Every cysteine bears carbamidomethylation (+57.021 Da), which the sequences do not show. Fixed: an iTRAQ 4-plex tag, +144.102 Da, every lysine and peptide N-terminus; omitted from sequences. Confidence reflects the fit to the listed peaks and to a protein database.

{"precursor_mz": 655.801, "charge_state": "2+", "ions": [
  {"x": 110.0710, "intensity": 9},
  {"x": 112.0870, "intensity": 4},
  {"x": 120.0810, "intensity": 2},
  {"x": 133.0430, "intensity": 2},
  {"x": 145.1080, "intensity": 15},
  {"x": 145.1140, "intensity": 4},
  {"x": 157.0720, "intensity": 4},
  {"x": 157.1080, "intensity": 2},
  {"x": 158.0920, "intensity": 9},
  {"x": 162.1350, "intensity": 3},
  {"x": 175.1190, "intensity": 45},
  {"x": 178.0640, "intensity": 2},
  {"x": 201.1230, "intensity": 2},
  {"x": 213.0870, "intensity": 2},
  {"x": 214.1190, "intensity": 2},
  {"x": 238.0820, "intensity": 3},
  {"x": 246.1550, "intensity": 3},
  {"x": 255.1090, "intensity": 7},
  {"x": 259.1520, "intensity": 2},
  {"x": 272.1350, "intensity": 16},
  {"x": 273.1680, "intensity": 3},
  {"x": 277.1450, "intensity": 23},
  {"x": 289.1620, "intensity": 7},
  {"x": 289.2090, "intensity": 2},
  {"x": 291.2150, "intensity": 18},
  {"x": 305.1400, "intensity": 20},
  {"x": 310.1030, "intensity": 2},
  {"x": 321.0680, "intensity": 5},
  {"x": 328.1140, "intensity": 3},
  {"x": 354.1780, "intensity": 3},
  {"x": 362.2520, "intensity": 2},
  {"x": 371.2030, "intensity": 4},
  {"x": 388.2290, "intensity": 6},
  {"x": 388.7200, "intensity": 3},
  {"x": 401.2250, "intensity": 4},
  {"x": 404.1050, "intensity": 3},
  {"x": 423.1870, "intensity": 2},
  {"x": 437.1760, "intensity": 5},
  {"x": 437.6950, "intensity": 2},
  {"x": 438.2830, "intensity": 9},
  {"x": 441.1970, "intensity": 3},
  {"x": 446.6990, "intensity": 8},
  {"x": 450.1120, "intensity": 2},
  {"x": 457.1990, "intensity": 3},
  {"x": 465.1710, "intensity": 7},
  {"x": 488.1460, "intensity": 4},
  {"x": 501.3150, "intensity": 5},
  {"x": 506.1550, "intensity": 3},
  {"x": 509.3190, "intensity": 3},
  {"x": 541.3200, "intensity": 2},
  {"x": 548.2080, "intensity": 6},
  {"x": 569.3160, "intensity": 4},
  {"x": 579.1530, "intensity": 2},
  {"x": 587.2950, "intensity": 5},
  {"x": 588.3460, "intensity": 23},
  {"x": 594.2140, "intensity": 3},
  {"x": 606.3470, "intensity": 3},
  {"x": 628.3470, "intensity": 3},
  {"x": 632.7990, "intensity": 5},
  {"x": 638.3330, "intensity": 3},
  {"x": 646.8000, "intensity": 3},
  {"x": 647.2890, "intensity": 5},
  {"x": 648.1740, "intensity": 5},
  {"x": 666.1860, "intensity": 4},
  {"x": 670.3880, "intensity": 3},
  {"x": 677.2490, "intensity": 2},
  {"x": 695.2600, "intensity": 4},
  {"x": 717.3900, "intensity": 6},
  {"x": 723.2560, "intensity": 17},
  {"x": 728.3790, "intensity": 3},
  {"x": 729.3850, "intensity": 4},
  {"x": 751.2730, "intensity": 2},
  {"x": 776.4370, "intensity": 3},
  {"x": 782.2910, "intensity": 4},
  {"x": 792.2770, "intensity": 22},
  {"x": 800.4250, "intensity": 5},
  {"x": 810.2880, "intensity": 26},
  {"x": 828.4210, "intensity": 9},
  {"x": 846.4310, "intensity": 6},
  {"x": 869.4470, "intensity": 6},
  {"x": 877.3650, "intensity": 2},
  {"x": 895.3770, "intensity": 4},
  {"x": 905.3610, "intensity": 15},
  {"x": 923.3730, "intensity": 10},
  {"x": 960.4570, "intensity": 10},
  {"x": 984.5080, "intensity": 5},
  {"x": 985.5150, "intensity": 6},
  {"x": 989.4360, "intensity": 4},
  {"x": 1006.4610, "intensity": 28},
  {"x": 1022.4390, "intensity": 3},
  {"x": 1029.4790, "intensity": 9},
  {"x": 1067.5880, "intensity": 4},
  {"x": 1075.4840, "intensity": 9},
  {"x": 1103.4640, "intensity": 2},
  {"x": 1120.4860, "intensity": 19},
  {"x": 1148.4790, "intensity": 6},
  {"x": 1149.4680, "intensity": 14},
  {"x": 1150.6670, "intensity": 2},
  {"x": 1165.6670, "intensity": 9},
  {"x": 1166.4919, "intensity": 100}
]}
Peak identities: 175.1190 y1, 289.1620 y2, 388.2290 y3, 501.3150 y4, 588.3460 y5, 717.3900 y6, 846.4310 y7, 1006.4610 y8, 305.1400 b1, 465.1710 b2, 594.2140 b3, 723.2560 b4, 810.2880 b5, 923.3730 b6, 1022.4390 b7, 157.1080 y1-H2O, 158.0920 y1-NH3, 272.1350 y2-NH3, 371.2030 y3-NH3, 828.4210 y7-H2O, 989.4360 y8-NH3, 792.2770 b5-H2O, 905.3610 b6-H2O, 277.1450 a1, 437.1760 a2, 695.2600 a4, 782.2910 a5, 895.3770 a6, 646.8000 precursor-H2O(2+), 647.2890 precursor-NH3(2+), 201.1230 SL internal, 214.1190 VN internal, 506.1550 CT(+27.99)ES internal, 112.0870 Imm-R-NH3, 133.0430 Imm-C(cam), 145.1080 cleaved tag
Potential peptides:
  CCT(+27.99)ESLVNR | fairly confident
Theoretical neutral mass: 1309.5877 Da; Intensity explained: 49%; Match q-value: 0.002; Precursor neutral mass: 1309.587 Da; Residues the ladder does not order: none

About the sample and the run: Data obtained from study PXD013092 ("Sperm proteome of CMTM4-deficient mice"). Biological source: Mus musculus. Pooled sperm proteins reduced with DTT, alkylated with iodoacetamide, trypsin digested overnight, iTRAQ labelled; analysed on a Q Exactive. Proteins were digested with trypsin. The peptides were measured on Q Exactive.